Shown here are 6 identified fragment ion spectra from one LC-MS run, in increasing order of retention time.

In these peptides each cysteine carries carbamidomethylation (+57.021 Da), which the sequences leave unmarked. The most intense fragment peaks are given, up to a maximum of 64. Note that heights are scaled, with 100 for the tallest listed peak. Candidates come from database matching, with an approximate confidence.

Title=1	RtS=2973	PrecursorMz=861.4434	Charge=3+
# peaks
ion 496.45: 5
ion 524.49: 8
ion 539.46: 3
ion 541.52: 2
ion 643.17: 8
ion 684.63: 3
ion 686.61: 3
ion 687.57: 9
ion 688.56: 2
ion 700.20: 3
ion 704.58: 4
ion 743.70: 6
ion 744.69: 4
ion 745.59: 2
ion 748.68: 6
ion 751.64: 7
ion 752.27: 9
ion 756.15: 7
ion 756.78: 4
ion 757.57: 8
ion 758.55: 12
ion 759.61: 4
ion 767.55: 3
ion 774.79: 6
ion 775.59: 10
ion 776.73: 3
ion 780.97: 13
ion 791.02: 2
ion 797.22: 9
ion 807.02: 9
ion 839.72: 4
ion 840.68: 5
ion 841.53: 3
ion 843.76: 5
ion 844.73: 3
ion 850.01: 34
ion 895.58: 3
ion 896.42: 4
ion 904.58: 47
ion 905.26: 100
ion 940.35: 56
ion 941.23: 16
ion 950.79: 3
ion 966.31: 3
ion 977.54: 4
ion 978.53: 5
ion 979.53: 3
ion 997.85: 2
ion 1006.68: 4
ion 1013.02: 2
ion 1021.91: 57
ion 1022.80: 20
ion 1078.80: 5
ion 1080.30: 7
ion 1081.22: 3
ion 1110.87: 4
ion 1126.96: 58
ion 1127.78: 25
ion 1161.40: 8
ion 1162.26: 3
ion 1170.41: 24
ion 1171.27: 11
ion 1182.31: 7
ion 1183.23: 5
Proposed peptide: QDSPIYAPVTPEFRPAELPETPK 0.90
Explained peaks:
m/z 904.58: y16(2+)
m/z 940.35: y17(2+)
m/z 1021.91: y18(2+)
m/z 1126.96: y20(2+)
m/z 775.59: b7
m/z 850.01: b15(2+)
m/z 1170.41: y21(2+) or b21(2+)
m/z 776.73: b7+i

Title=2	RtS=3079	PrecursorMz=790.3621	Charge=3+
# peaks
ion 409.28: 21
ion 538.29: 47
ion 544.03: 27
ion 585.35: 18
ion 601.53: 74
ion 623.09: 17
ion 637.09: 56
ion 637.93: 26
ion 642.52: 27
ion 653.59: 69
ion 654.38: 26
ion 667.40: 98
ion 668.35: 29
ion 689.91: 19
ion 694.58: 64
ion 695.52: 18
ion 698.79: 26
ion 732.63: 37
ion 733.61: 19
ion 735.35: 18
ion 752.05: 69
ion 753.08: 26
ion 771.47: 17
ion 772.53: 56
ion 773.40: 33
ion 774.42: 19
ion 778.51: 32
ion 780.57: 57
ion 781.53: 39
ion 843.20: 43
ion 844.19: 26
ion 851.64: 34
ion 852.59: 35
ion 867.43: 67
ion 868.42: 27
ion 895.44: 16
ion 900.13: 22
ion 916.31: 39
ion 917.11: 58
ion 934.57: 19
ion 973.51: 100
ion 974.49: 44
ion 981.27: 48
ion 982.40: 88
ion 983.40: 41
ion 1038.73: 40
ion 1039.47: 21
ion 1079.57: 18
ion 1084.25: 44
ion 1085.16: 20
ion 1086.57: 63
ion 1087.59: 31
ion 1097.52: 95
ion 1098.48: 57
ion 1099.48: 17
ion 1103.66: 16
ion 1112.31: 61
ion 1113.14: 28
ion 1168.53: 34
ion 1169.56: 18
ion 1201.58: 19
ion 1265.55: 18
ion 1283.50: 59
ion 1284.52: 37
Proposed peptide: MAGEIKDEVIDADDSLEEDFK 0.99
Explained peaks:
m/z 409.28: y3
m/z 538.29: y4
m/z 667.40: y5
m/z 867.43: y7
m/z 982.40: y8
m/z 1097.52: y9
m/z 1168.53: y10
m/z 1283.50: y11
m/z 642.52: y11(2+)
m/z 698.79: y12(2+)
m/z 934.57: y16(2+)
m/z 1084.25: y19(2+)
m/z 973.51: b9
m/z 1086.57: b10
m/z 544.03: b10(2+)
m/z 1201.58: b11
m/z 601.53: b11(2+)
m/z 637.09: b12(2+)
m/z 694.58: b13(2+)
m/z 752.05: b14(2+)
m/z 916.31: b17(2+)
m/z 981.27: b18(2+)
m/z 1038.73: b19(2+)
m/z 1112.31: b20(2+)
m/z 1079.57: y9-18
m/z 1265.55: y11-18
m/z 689.91: y12-18(2+)
m/z 668.35: y5+i
m/z 868.42: y7+i
m/z 974.49: b9+i
m/z 983.40: y8+i
m/z 1087.59: b10+i
m/z 1098.48: y9+i
m/z 1169.56: y10+i
m/z 1284.52: y11+i

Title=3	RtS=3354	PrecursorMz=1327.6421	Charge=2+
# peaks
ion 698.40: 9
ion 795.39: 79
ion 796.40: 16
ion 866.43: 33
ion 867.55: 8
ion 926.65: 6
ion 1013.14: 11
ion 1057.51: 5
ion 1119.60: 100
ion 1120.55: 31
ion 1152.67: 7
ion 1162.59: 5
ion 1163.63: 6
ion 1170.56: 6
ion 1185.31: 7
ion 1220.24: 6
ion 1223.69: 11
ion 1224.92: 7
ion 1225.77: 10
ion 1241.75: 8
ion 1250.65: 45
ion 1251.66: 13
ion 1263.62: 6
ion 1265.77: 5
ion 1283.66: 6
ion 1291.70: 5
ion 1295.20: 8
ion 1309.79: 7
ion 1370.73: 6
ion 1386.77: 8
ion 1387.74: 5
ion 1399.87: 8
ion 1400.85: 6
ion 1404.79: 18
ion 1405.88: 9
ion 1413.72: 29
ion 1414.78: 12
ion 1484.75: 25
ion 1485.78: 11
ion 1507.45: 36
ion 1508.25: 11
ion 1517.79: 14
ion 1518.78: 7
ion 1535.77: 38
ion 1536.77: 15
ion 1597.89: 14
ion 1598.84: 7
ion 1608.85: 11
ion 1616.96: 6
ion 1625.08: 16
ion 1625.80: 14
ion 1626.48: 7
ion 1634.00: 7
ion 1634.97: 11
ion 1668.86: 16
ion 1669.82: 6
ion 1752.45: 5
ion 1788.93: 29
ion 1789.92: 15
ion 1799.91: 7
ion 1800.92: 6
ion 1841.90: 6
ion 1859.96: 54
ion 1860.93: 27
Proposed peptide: SVVVGGMPGAMALAYMPGVAPPPSSHSS 0.90
Explained peaks:
m/z 698.40: y7
m/z 795.39: y8
m/z 866.43: y9
m/z 1119.60: y12
m/z 1250.65: y13
m/z 1413.72: y14
m/z 1484.75: y15
m/z 1597.89: y16
m/z 1668.86: y17
m/z 1799.91: y18
m/z 1013.14: y21(2+)
m/z 1185.31: y25(2+)
m/z 1057.51: b12
m/z 1170.56: b13
m/z 1241.75: b14
m/z 1404.79: b15
m/z 1535.77: b16
m/z 1788.93: b19
m/z 1859.96: b20
m/z 1225.77: y26-18(2+)
m/z 1152.67: b13-18
m/z 1223.69: b14-18
m/z 1386.77: b15-18
m/z 1517.79: b16-18
m/z 1841.90: b20-18
m/z 796.40: y8+i
m/z 867.55: y9+i
m/z 1120.55: y12+i
m/z 1251.66: y13+i
m/z 1405.88: b15+i
m/z 1414.78: y14+i
m/z 1485.78: y15+i
m/z 1536.77: b16+i
m/z 1598.84: y16+i
m/z 1669.82: y17+i
m/z 1789.92: b19+i
m/z 1800.92: y18+i
m/z 1860.93: b20+i

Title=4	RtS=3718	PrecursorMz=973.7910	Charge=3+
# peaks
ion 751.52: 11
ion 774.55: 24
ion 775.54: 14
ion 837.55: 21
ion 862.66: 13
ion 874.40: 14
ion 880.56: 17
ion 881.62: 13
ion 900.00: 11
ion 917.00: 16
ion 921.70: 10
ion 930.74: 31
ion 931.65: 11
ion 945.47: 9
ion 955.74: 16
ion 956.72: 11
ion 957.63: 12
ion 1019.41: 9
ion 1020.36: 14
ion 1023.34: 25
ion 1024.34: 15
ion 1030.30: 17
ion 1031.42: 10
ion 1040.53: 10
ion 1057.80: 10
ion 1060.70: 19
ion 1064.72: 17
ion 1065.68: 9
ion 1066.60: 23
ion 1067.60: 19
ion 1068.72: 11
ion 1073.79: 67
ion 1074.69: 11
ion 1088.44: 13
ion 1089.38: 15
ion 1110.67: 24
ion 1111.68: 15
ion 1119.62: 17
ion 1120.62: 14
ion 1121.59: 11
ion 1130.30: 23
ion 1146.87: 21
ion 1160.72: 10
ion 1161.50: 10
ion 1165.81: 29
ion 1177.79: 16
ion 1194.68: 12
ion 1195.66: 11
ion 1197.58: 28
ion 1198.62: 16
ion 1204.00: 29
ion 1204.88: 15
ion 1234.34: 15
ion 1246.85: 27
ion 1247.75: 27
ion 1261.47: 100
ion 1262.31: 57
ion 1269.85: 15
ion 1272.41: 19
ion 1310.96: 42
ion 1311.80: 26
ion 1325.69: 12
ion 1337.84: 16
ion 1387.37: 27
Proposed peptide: VDVIYALSQAWCTSQSDNDFELMVK 0.90
Explained peaks:
m/z 1110.67: y9
m/z 1197.58: y10
m/z 1325.69: y11
m/z 837.55: y14(2+)
m/z 930.74: y15(2+)
m/z 1030.30: y17(2+)
m/z 1073.79: y18(2+)
m/z 1130.30: y19(2+)
m/z 1165.81: y20(2+)
m/z 774.55: b7
m/z 1060.70: b10
m/z 1246.85: b11
m/z 1272.41: b22(2+)
m/z 1337.84: b23(2+)
m/z 1387.37: b24(2+)
m/z 775.54: b7+i
m/z 1111.68: y9+i
m/z 1198.62: y10+i

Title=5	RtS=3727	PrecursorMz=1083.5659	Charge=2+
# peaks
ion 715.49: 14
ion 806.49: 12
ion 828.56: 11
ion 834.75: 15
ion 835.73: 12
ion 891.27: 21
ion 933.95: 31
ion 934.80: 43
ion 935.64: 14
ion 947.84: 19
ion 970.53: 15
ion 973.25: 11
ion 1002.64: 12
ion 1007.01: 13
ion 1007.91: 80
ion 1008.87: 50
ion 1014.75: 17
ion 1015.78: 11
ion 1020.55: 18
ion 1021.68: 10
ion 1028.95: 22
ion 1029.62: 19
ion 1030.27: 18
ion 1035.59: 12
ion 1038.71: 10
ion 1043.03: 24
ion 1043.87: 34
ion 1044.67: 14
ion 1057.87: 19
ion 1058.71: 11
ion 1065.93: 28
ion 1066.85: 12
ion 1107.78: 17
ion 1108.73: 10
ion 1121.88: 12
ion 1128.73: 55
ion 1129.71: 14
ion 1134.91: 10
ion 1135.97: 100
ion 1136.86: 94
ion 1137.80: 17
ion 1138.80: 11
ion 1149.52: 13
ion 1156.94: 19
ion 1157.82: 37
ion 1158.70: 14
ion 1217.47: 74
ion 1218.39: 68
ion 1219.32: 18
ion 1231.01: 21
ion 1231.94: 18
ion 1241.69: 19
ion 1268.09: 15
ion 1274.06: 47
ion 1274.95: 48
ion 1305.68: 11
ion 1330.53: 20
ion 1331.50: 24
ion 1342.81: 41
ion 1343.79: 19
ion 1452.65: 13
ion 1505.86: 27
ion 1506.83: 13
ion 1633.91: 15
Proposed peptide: EAGFQQYTINWLNLLVEK 0.90
Explained peaks:
m/z 715.49: y6
m/z 828.56: y7
m/z 1014.75: y8
m/z 1128.73: y9
m/z 1241.69: y10
m/z 1342.81: y11
m/z 1505.86: y12
m/z 1633.91: y13
m/z 1038.71: b9
m/z 806.49: b7-18
m/z 1020.55: b9-18
m/z 1015.78: y8+i
m/z 1021.68: b9-18+i
m/z 1129.71: y9+i
m/z 1343.79: y11+i
m/z 1506.83: y12+i

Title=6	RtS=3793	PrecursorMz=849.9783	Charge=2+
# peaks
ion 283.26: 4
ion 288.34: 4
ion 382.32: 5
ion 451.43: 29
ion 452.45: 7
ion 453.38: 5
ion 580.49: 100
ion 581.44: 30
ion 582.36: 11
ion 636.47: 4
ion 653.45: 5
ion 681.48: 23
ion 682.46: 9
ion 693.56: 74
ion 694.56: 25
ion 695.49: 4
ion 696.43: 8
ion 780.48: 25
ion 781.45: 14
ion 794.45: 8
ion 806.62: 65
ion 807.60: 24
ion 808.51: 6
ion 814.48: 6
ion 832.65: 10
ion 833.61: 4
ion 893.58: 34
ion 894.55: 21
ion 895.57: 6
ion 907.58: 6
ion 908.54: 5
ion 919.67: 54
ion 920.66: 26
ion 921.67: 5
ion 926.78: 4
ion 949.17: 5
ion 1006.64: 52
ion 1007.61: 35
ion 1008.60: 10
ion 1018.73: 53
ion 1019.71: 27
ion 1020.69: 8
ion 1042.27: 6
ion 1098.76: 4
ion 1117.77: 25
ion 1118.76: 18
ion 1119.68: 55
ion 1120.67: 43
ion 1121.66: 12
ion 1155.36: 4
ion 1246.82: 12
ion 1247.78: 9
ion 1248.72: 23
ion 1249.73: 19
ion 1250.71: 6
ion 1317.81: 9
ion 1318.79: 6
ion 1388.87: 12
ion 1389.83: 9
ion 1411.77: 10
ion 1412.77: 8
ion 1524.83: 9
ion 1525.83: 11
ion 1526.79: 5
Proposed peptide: FYAAEVVLILEYLR 0.99
Explained peaks:
m/z 288.34: y2
m/z 451.43: y3
m/z 580.49: y4
m/z 693.56: y5
m/z 806.62: y6
m/z 919.67: y7
m/z 1018.73: y8
m/z 1117.77: y9
m/z 1246.82: y10
m/z 1317.81: y11
m/z 1388.87: y12
m/z 382.32: b3
m/z 582.36: b5
m/z 681.48: b6
m/z 780.48: b7
m/z 893.58: b8
m/z 1006.64: b9
m/z 1119.68: b10
m/z 1248.72: b11
m/z 1411.77: b12
m/z 1524.83: b13
m/z 283.26: a2
m/z 653.45: a6
m/z 452.45: y3+i
m/z 581.44: y4+i
m/z 682.46: b6+i
m/z 694.56: y5+i
m/z 781.45: b7+i
m/z 807.60: y6+i
m/z 894.55: b8+i
m/z 920.66: y7+i
m/z 1007.61: b9+i
m/z 1019.71: y8+i
m/z 1118.76: y9+i
m/z 1120.67: b10+i
m/z 1247.78: y10+i
m/z 1249.73: b11+i
m/z 1318.79: y11+i
m/z 1389.83: y12+i
m/z 1412.77: b12+i
m/z 1525.83: b13+i

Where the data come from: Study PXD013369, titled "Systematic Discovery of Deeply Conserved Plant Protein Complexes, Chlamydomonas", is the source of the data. The material is from Chlamydomonas reinhardtii. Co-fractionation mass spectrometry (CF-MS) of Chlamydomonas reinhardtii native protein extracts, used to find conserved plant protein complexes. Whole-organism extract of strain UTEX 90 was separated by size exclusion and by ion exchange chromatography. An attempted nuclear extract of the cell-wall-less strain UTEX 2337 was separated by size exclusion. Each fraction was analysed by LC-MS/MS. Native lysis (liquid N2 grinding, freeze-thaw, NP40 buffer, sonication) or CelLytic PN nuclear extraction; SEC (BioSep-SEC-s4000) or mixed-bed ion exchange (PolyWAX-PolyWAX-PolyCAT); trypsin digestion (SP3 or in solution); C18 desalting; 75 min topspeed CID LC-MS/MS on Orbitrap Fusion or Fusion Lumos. enzyme=trypsin. Precursors were fragmented using CID. Fragments were measured at unit resolution, so match them within 0.5 m/z.